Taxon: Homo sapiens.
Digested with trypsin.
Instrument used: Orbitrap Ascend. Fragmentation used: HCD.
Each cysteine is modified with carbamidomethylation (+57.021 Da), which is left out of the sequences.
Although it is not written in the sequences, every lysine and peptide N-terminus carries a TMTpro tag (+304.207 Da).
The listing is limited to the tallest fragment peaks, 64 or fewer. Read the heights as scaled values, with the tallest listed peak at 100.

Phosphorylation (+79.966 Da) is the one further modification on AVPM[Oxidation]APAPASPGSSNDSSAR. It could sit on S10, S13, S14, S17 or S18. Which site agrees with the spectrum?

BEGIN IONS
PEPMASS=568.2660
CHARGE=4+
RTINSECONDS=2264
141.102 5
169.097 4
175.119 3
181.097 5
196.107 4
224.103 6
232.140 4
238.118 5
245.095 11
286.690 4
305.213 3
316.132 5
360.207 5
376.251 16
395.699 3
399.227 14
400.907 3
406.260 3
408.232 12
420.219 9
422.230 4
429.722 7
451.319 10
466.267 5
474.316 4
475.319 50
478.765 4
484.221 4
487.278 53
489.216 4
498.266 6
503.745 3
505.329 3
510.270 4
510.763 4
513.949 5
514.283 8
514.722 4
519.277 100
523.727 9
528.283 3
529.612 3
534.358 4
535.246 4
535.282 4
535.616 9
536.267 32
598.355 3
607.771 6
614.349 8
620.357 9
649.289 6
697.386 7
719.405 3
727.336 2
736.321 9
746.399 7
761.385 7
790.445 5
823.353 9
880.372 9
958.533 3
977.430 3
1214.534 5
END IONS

Agreement with y10++ at 489.216, y8 at 823.353 and y9 at 880.372 is found for S10 but not for S13. S10 accounts for y7 at 736.321, y8 at 823.353 and y9 at 880.372, which S14 cannot do. There is a fit between y7 at 736.321, y8 at 823.353 and y9 at 880.372 and S10, and none between y7 at 736.321, y8 at 823.353 and y9 at 880.372 and S17. So it is S10: AVPM[Oxidation]APAPAS[Phospho]PGSSNDSSAR.

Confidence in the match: 99%
Assigned peaks: 175.119 -> y1 +R, 420.219 -> y4 +SSA, 535.246 -> y5 +D, 649.289 -> y6 +N, 736.321 -> y7 +S, 823.353 -> y8 +S, 880.372 -> y9 +G, 977.430 -> y10 +P, 489.216 -> y10++, 376.251 -> b1 +A, 475.319 -> b2 +V, 719.405 -> b4 +PM[Oxidation], 790.445 -> b5 +A, 958.533 -> b7 +PA, 523.727 -> y11-H3PO4++, 1214.534 -> y13-H3PO4, 607.771 -> y13-H3PO4++, 727.336 -> y16-H3PO4++, 316.132 -> int(PM[Oxidation]A), 484.221 -> int(PM[Oxidation]APA), 305.213 -> cleaved tag